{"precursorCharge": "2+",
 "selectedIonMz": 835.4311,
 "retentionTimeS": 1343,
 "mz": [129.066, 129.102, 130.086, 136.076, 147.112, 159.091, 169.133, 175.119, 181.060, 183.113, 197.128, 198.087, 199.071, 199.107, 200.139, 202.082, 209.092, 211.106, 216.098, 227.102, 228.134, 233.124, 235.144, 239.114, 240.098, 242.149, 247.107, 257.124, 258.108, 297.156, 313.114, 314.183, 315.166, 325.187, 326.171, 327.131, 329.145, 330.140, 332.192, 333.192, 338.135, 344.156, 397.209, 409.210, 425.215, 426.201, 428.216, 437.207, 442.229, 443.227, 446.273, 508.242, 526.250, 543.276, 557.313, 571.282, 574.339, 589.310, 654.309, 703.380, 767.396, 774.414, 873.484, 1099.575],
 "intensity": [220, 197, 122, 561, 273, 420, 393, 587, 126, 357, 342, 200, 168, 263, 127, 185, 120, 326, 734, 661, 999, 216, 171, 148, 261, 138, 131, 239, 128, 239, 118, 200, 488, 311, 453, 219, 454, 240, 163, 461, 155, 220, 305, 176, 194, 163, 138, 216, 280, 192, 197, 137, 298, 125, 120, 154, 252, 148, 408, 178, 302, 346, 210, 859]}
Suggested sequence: LNSQQPEVAEQLWK
Reliability: confident, 99%
Error: +0.3 ppm
Observed mass: 1668.848 Da
Stretches of unproven order: L1-N2, P6-E7
Matched peaks: 147.112 is y1+, 333.192 is y2+, 446.273 is y3+, 574.339 is y4+, 703.380 is y5+, 774.414 is y6+, 873.484 is y7+, 1099.575 is y9+, 228.134 is b2+, 315.166 is b3+, 443.227 is b4+, 571.282 is b5+, 129.102 is y1-H2O+, 130.086 is y1-NH3+, 557.313 is y4-NH3+, 211.106 is b2-NH3+, 297.156 is b3-H2O+, 425.215 is b4-H2O+, 426.201 is b4-NH3+, 200.139 is a2+, 326.171 is int. PEV, 329.145 is int. AEQ, 330.140 is int. NSQ, 344.156 is int. SQQ, 397.209 is int. PEVA, 428.216 is int. VAEQ, 442.229 is int. AEQL, 526.250 is int. PEVAE, 654.309 is int. PEVAEQ, 159.091 is immonium W

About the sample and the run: Enzyme used for proteolysis: trypsin. Peptides were fragmented with HCD.